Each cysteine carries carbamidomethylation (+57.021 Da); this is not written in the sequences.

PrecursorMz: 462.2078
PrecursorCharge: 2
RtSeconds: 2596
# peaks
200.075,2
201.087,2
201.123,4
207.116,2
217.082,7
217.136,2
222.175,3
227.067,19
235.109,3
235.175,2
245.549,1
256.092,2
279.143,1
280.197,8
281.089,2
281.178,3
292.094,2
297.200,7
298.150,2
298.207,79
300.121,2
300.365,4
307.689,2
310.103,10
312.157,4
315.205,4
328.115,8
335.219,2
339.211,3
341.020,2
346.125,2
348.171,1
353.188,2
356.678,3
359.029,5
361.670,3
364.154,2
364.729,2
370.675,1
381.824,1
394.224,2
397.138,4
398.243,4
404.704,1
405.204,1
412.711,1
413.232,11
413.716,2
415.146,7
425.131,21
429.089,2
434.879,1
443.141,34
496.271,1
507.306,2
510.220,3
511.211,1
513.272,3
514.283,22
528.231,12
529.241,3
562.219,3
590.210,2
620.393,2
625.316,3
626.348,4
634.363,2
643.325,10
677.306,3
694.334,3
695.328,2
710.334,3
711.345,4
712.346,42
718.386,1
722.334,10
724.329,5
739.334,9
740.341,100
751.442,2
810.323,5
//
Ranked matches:
1) LS(ph)ETDFK(+4)	99%
Modified residues: phosphorylation on S2 and a SILAC label on K7; Molecular formula: C37H55[2H]4N8O17P; Calculated mass: 922.3987 Da; Intensity explained: 38%; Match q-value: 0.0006; Source protein: Pre-mRNA-splicing regulator WTAP (WTAP, Q15007); Position in protein: 13-19; Stretches of unproven order: F6-K7
Ions assigned:
298.207 → y2 +FK(+4)
413.232 → y3 +D
514.283 → y4 +T
643.325 → y5 +E
810.323 → y6 +S(ph)
281.089 → b2 +LS(ph)
280.197 → y2-H2O
281.178 → y2-NH3
496.271 → y4-H2O
625.316 → y5-H2O
712.346 → y6-H3PO4
356.678 → y6-H3PO4 2+
312.157 → b3-H3PO4
528.231 → b5-H3PO4
328.115 → int ETD-H2O
346.125 → int ETD
364.154 → int TDF

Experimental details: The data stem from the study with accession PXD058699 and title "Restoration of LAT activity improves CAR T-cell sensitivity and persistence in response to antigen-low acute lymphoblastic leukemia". The sample was taken from Homo sapiens. Protein cleavage by trypsin. Acquired on Q Exactive HF-X with HCD.